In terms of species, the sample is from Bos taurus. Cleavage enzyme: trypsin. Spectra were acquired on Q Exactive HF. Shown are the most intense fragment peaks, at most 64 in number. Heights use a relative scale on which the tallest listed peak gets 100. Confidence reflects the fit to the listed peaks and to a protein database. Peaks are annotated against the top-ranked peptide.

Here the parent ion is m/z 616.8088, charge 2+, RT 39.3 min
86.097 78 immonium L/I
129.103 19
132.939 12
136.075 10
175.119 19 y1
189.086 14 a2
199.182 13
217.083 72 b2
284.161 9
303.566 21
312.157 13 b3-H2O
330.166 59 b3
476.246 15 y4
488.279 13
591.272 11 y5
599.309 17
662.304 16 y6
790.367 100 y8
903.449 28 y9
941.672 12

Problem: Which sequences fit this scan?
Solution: SELLGAADEATR, probability 99%

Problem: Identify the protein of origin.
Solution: ATP synthase F(1) complex subunit delta, mitochondrial (ATP5F1D, P05630), residues 139 to 150.

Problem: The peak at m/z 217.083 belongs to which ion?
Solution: The m/z 217.083 peak is b2, meaning the first 2 residues (SE), charge 1+.

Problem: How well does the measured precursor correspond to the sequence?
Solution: With a calculated m/z of 616.8095, the error comes to -1.1 ppm.